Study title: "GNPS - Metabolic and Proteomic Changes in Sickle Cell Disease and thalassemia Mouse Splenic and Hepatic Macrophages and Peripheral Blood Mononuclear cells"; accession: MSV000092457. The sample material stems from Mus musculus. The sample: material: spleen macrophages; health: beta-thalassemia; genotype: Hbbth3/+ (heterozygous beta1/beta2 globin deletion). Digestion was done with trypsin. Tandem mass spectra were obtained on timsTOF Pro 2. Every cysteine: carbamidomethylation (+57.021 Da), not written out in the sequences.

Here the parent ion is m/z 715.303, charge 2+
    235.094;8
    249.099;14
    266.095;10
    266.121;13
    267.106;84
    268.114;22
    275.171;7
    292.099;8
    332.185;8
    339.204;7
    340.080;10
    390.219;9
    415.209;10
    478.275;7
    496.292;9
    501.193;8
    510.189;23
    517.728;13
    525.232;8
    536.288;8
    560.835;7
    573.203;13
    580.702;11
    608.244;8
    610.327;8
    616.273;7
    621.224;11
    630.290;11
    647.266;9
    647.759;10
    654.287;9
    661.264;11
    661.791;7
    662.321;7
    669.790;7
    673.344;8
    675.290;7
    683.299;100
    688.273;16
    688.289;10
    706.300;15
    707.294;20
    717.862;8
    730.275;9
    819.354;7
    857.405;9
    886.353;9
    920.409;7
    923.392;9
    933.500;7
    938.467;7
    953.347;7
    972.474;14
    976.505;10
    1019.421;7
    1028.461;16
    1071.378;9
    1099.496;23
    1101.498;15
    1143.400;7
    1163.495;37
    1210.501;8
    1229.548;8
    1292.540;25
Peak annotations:
  496.292 y(4)+
  920.409 y(8)+
  1163.495 y(11)+ +AGD
  1292.540 y(12)+ +E
  267.106 b(2)+ +HE
  510.189 b(5)+ +AGD
  1071.378 b(10)+
  536.288 y(5)-NH3+
  1028.461 y(10)-CH4SO+
  1099.496 y(11)-CH4SO+
  249.099 b(2)-H2O+
  683.299 prec-CH4SO++
  706.300 prec-H2O++
Ranked matches: {"HEAGDM(+15.99)M(+31.99)GGHAIR": "uncertain, 40%", "other": "uncertain, 60%"}
Precursor neutral mass: 1428.591 Da